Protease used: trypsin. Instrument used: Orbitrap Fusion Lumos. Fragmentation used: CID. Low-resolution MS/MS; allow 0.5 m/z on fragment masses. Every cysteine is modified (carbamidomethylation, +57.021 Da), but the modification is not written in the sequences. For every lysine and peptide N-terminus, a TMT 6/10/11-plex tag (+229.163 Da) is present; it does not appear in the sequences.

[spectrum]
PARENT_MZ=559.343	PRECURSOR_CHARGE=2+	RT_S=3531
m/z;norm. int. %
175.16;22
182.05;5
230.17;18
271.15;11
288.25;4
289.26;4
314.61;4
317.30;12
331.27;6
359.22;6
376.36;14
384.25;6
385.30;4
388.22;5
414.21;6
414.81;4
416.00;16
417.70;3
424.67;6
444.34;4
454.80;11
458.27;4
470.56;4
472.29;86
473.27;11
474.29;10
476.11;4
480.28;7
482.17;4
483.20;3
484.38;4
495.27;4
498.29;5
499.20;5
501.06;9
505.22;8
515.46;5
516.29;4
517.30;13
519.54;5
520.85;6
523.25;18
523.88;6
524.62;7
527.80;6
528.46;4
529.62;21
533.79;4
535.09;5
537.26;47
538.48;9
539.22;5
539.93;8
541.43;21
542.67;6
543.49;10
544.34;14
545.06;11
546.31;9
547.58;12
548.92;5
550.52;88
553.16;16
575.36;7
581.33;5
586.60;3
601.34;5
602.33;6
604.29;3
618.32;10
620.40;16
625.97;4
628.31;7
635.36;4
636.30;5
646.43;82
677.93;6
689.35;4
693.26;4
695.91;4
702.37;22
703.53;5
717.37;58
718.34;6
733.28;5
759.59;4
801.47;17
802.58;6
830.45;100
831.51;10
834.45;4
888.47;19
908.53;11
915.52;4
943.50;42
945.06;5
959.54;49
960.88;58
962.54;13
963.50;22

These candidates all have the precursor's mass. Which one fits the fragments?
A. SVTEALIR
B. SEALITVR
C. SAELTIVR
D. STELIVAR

Option A, SVTEALIR. The b and y ions that match come to 13 for A, 6 for B, 7 for C and 6 for D.

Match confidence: 0.99
Annotation:
| m/z | ion |
|---|---|
| 175.16 | y1 |
| 271.15 | y2-NH3 |
| 288.25 | y2 |
| 317.30 | b1 |
| 384.25 | y3-NH3 |
| 388.22 | a2 |
| 472.29 | y4 |
| 473.27 | y4 iso1 |
| 499.20 | b3-H2O |
| 517.30 | b3 |
| 550.52 | precursor-H2O++ |
| 601.34 | y5 |
| 618.32 | a4 |
| 628.31 | b4-H2O |
| 646.43 | b4 |
| 689.35 | a5 |
| 702.37 | y6 |
| 703.53 | y6 iso1 |
| 717.37 | b5 |
| 718.34 | b5 iso1 |
| 801.47 | y7 |
| 802.58 | y7 iso1 |
| 830.45 | b6 |
| 831.51 | b6 iso1 |
| 915.52 | a7 |
| 943.50 | b7 |